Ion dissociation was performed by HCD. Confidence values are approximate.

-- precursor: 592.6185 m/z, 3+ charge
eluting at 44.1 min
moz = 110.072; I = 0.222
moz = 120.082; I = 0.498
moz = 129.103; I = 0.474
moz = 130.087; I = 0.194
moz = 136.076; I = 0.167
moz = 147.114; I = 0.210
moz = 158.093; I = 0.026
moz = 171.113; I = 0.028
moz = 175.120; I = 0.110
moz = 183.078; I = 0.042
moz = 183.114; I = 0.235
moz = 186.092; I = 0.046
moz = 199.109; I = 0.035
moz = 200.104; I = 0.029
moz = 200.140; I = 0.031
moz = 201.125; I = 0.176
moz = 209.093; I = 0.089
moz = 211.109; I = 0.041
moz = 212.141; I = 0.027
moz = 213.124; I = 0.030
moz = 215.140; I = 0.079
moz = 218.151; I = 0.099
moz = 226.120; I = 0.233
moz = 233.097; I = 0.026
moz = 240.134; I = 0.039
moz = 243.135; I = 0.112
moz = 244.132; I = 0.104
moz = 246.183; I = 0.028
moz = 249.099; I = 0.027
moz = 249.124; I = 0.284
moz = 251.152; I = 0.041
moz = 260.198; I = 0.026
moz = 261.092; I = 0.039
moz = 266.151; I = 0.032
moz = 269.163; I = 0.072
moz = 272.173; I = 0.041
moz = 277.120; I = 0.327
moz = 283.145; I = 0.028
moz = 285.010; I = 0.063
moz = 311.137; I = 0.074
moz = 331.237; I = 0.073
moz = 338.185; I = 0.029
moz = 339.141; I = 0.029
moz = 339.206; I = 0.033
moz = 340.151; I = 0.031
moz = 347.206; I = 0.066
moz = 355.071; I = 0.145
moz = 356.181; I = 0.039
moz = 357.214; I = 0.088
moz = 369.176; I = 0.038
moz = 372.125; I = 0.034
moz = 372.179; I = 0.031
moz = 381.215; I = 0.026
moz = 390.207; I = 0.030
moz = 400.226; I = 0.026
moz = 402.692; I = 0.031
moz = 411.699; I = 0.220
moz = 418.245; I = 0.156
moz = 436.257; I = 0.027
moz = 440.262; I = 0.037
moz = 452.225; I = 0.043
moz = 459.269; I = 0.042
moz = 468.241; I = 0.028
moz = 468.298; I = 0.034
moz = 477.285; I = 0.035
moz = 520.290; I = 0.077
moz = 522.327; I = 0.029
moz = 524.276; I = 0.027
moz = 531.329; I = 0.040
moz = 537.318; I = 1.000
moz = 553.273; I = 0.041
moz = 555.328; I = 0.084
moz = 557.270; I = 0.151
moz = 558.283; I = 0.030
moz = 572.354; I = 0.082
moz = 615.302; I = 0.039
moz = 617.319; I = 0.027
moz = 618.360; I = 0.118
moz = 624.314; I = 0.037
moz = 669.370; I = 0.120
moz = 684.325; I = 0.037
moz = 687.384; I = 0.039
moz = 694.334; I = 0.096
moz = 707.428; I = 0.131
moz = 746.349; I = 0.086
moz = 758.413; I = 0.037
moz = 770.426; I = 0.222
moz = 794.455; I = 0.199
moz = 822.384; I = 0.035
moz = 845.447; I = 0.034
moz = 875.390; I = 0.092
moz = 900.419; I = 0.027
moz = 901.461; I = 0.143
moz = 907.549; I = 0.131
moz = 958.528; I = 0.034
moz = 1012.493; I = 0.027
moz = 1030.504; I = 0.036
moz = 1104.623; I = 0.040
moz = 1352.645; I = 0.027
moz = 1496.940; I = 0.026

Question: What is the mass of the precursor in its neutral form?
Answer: 1774.834 Da, from (m/z − 1.00728) × 3.

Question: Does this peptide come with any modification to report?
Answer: No, nothing to report.

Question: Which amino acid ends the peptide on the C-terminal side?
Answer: Lysine (K).

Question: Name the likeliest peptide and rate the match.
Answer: DKIEEMEMTNSHLAK
Assignment confidence: 99%

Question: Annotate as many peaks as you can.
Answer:
- 110.07: imm(H)
- 129.10: y1-H2O
- 130.09: y1-NH3
- 147.11: y1
- 200.14: y2-H2O
- 201.13: y2-NH3
- 218.15: y2
- 226.12: b2-H2O
- 244.13: b2
- 269.16: y5-H2O 2+
- 331.24: y3
- 338.19: int. SHL
- 339.14: int. NSH
- 339.21: b3-H2O
- 357.21: b3
- 372.18: int. IEE
- 452.23: int. NSHL
- 468.24: b4-H2O
- 468.30: y4
- 537.32: y5-H2O
- 555.33: y5
- 615.30: b5
- 669.37: y6
- 746.35: b6
- 770.43: y7
- 822.38: y14-NH3 2+
- 875.39: b7
- 901.46: y8
- 1012.49: y9-H2O
- 1030.50: y9